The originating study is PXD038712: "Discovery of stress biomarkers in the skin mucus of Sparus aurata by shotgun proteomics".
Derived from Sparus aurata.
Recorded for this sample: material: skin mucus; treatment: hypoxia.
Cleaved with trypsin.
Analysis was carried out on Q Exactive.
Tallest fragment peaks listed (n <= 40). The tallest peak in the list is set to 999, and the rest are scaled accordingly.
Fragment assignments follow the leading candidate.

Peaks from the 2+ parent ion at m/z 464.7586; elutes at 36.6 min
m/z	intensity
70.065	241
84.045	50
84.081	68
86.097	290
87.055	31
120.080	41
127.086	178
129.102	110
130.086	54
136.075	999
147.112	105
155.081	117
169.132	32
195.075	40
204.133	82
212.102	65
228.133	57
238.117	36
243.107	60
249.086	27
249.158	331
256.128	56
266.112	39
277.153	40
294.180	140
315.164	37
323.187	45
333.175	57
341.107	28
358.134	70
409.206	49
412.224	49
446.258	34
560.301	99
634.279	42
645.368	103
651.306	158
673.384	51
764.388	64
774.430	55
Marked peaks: imm L/I at 86.097, imm P at 70.065, a2 at 127.086, b2 at 155.081, y1-H2O at 129.102, y1 at 147.112, y5 at 560.301, y2 at 204.133, imm K-NH3 at 84.081, b8-H2O at 764.388, a3 at 228.133, y3 at 333.175, b3 at 256.128, y7 at 774.430, y1-NH3 at 130.086, y6 at 673.384, imm E-H2O at 84.045, y3-H2O at 315.164, b3-H2O at 238.117, y4 at 446.258, imm N at 87.055
Proposed peptides:
  GPTINIEGK (99%)
Calculated monoisotopic mass: 927.5025 Da
Share of listed intensity explained: 44%
Bonds covered: 7 of 8
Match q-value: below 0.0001
Measured neutral mass: 927.503 Da
Stretches of unproven order: G1-P2